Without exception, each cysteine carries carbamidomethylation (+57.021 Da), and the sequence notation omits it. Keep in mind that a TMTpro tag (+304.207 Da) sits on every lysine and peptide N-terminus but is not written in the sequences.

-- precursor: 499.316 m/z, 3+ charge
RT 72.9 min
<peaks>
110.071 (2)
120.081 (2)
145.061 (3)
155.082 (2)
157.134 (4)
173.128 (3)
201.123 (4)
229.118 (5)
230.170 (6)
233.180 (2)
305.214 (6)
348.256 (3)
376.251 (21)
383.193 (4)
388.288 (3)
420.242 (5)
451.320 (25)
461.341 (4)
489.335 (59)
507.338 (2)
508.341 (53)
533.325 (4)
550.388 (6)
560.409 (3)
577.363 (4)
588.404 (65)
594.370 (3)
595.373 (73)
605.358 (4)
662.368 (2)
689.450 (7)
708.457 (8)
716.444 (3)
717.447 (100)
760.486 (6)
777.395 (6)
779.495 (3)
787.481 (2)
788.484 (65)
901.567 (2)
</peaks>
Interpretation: AIVEALSGK
Probability correct: 99%
Mods: only the fixed ones
Chemical formula: C55[13C]14H120N12[15N]4O19
Theoretical neutral mass: 1494.9267 Da
Share of listed intensity explained: 89%
Backbone bonds with an ion: 8 of 8
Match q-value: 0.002
Taxon: Rattus norvegicus
Cleavage: one end was not made by the enzyme
Annotation:
m/z 145.06: internal SG
m/z 173.13: internal LS-CO
m/z 201.12: internal LS
m/z 229.12: internal VE
m/z 305.21: cleaved tag
m/z 348.26: a1
m/z 376.25: b1
m/z 451.32: y1
m/z 461.34: a2
m/z 489.34: b2
m/z 508.34: y2
m/z 560.41: a3
m/z 577.36: y3-H2O
m/z 588.40: b3
m/z 595.37: y3
m/z 689.45: a4
m/z 708.46: y4
m/z 717.45: b4
m/z 760.49: a5
m/z 779.50: y5
m/z 788.48: b5
m/z 901.57: b6

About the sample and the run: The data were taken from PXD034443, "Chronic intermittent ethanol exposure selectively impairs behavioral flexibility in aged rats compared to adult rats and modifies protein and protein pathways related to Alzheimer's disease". Sample organism: Rattus norvegicus. Experimental condition: material: hippocampus; time: young adult (8 weeks old at start); tmt mix: ethanol gavage and water gavage rats; fraction: 15. For digestion, trypsin was used. Measured on Q Exactive HF.